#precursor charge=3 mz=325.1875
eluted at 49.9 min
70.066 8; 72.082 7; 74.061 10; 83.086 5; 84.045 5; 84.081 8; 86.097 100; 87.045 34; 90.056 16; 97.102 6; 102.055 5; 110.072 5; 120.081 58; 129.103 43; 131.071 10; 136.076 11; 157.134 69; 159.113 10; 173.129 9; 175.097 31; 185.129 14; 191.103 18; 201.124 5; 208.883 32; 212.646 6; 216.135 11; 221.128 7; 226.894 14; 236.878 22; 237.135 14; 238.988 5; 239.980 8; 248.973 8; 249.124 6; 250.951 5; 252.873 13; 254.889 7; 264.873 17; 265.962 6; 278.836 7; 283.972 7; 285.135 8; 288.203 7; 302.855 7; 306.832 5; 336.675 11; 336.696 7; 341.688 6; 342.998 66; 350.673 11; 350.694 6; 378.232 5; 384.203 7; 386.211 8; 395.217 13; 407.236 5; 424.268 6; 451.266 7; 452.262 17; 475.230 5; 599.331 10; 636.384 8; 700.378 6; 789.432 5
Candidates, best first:
#1 ALSKVHFTA (0.99)
Modified residues: none
Molecular formula: C45H72N12O12
Theoretical neutral mass: 972.5393 Da
Mass error: +1.4 ppm
Intensity explained: 40%
Bonds covered: 5 of 8
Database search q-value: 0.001
Protein's organism: Homo sapiens
Order not shown by the fragments: A1-L2, S3-V5
Annotated peaks:
86.097  Imm-L/I
157.134  a2
120.081  Imm-F
191.103  y2
452.262  int SKVH
90.056  y1
185.129  b2
395.217  y7²⁺
74.061  Imm-T
386.211  y7-H2O²⁺
636.384  b6
84.081  Imm-K-NH3
384.203  int VHF
72.082  Imm-V
789.432  y7
110.072  Imm-H
475.230  y4

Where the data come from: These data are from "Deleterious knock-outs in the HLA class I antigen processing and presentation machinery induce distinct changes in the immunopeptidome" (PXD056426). The sample was obtained from Homo sapiens. Digestion: none; peptides measured without protease treatment. Precursors were fragmented using HCD; instrument: Q Exactive HF.